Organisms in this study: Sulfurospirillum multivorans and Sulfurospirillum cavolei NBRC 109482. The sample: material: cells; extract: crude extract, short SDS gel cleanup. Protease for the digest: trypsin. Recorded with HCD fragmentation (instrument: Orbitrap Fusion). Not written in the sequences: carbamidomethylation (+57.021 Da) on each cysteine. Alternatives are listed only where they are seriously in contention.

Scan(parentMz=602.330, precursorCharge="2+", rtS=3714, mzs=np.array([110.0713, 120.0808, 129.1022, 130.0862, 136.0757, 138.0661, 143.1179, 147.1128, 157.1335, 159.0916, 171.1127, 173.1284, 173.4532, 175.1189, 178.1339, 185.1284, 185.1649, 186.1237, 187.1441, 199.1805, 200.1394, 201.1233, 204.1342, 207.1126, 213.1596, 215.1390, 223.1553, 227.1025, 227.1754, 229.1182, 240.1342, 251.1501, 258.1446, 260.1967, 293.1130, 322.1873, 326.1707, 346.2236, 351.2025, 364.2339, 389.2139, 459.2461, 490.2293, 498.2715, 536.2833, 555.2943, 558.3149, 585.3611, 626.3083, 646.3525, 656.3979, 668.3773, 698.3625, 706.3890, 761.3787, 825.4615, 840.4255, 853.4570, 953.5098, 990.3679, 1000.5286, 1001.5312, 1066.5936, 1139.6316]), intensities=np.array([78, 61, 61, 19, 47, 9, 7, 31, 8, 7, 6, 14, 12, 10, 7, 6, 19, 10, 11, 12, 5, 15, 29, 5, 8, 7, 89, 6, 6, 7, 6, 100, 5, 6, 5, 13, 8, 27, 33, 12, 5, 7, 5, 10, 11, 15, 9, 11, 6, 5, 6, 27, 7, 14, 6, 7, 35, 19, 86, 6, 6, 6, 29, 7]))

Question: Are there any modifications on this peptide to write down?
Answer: None.

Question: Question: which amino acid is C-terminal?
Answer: K, lysine.

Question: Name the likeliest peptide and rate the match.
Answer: HLIGDLGFFGK
Confidence: high

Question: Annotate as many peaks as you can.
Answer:
251.1501	b2
223.1553	a2
953.5098	y9
110.0713	Imm-H
129.1022	y1-H2O
120.0808	Imm-F
840.4255	y8
351.2025	y3
147.1128	y1
1066.5936	y10
204.1342	y2
346.2236	b3-H2O
668.3773	y6
130.0862	y1-NH3
853.4570	b8
555.2943	y5
201.1233	internal-DL-CO
706.3890	b7
364.2339	b3
199.1805	internal-LI-CO
536.2833	b5
498.2715	y4
186.1237	y2-H2O
825.4615	a8
229.1182	internal-DL
143.1179	internal-IG-CO
1001.5312	b9+i
227.1754	internal-LI
1000.5286	b9
171.1127	internal-IG

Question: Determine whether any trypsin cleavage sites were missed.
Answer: Count: 0.

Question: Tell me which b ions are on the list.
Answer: b2, b3, b5, b7, b8 and b9.

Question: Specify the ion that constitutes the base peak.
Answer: m/z 251.1501, ion b2, the first 2 residues (HL), charge 1+.